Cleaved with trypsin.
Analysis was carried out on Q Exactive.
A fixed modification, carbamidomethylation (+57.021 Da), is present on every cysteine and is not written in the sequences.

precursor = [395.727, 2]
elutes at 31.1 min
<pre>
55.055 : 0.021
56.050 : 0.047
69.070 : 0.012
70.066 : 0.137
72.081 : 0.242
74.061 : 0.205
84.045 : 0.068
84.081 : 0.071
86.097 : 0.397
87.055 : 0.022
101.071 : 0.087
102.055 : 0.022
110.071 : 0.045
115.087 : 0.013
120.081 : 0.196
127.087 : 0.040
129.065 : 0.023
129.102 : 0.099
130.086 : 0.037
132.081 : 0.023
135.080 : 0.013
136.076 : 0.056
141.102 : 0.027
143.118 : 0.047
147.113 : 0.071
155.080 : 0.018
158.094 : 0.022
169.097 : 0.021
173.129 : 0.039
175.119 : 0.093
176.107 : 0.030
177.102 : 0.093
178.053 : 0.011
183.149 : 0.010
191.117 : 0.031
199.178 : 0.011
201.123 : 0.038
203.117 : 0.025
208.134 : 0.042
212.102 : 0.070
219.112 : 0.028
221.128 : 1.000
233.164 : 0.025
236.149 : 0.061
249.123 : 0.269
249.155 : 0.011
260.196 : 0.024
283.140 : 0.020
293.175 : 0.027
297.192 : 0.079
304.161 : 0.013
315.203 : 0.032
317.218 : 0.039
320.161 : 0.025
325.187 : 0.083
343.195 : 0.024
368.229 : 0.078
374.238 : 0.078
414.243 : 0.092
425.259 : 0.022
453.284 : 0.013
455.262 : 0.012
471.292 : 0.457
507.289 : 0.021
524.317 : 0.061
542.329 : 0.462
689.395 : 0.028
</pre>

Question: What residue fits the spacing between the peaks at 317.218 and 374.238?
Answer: Gap of 57.020 observed, consistent with residue mass 57.021 for glycine (G).

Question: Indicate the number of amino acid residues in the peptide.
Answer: It contains 8 residues.

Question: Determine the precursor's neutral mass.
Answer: Applying (m/z − 1.00728) × 2 yields 789.439 Da.

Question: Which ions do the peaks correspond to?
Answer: y1 +K at 147.113, y2 +L at 260.196, y3 +G at 317.218, y4 +G at 374.238, y5 +P at 471.292, y5²⁺ at 236.149, y6 +A at 542.329, y7 +F at 689.395, b2 +TF at 249.123, b3 +A at 320.161, y1-H2O at 129.102, y1-NH3 at 130.086, a1 at 74.061, a2 at 221.128, internal PG-CO at 127.087, internal AP-CO at 141.102, internal PG at 155.080, internal AP at 169.097, internal FA-CO at 191.117, internal PGG at 212.102, internal FA at 219.112, internal APGG at 283.140, internal PGGL at 325.187, P immonium at 70.066, K-NH3 immonium at 84.081, L/I immonium at 86.097, F immonium at 120.081

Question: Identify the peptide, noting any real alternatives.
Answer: TFAPGGLK - 0.99